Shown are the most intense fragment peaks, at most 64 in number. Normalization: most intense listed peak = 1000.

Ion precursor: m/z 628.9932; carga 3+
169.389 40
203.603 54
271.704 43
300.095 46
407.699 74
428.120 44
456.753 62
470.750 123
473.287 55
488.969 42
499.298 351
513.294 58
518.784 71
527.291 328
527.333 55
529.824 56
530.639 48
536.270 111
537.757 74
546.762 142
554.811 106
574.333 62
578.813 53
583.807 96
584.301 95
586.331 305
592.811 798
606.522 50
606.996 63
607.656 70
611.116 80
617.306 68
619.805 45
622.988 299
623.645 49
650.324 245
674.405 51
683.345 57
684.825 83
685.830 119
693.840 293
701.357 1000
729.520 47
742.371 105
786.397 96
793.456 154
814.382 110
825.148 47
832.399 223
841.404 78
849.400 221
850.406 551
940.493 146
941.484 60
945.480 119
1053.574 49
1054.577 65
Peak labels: y4 at 499.30, y5 at 586.33, y6 at 701.36, y7 at 832.40, y8 at 945.48, y9^2 at 546.76, b7 at 793.46, b8 at 940.49, b8^2 at 470.75, b9 at 1053.57, b9^2 at 527.29, b10^2 at 592.81, b11^2 at 650.32, b12^2 at 693.84, b13^2 at 742.37, y6-H2O at 683.35, y7-H2O at 814.38, y7-H2O^2 at 407.70, y9-H2O^2 at 537.76, b10-H2O^2 at 583.81, b10-NH3^2 at 584.30, precursor-CH4SO^3 at 607.66, precursor-H2O^3 at 622.99, b9 iso1 at 1054.58
Best match: ITHQSLLM(+15.99)LMDSPLNR, fairly high
PTMs: oxidation on M8
Molecular formula: C80H137N23O25S2
Precursor mass error: -1.0 ppm
Intensity explained: 66%
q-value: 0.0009
From protein: Ribosomal RNA small subunit methyltransferase NEP1 (Emg1, O35130)
Residues: 87-102
Species: Mus musculus
Neutral mass: 1883.958 Da

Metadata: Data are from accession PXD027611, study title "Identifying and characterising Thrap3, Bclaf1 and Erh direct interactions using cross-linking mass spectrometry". This sample is of Mus musculus origin. Conditions of this sample: strain: mouse embryonic stem cells; material: nuclear extract; treatment: DSSO cross-linking; extract: anti-ARID1A immunoprecipitation, high-pH reversed-phase fractionated. Peptides were generated by digestion with trypsin. Instrument: Orbitrap Fusion Lumos; fragmentation: CID.